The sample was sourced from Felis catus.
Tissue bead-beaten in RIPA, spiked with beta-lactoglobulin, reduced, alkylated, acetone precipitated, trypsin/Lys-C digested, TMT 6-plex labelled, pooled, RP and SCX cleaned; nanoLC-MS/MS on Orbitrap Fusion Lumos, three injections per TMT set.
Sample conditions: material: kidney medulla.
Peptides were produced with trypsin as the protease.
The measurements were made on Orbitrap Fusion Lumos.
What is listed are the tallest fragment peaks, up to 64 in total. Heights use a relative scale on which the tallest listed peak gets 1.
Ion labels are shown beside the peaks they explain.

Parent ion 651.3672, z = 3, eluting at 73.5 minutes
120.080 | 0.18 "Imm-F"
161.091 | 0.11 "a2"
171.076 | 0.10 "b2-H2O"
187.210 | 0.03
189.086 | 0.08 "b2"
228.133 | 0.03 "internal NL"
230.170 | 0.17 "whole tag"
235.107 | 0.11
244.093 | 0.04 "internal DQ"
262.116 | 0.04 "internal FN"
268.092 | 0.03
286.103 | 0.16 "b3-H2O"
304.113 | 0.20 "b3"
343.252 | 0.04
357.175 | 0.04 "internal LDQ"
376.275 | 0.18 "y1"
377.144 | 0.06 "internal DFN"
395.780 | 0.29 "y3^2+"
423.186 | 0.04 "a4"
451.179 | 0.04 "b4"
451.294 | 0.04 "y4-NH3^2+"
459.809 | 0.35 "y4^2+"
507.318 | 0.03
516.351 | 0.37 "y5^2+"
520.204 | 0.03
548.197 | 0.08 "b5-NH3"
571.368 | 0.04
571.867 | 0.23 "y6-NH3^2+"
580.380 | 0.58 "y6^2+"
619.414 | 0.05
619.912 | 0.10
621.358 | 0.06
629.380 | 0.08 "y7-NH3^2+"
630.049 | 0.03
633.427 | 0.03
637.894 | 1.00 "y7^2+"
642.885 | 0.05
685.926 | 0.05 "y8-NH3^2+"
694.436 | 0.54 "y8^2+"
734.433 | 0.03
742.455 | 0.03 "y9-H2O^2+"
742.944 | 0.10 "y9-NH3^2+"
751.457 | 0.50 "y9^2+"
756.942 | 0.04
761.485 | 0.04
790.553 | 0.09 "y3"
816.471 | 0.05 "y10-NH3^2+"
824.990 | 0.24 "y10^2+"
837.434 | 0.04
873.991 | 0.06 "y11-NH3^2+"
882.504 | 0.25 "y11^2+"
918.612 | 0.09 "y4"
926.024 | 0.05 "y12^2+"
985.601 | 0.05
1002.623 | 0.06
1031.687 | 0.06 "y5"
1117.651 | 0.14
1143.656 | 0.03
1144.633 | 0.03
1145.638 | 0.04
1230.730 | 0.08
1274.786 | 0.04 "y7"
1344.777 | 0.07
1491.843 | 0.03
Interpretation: TSDFNLDQLQGK[TMT6plex]K[TMT6plex] (firm, 99%)
PTMs: a TMT 6/10/11-plex tag on K12 and a TMT 6/10/11-plex tag on K13; Molecular formula: C80[13C]8H144N20[15N]2O27; Theoretical neutral mass: 1951.0780 Da; Error: +0.9 ppm; Intensity explained: 83%; Bonds covered: 11 of 12; Order not fixed by the main ion series: G11-K12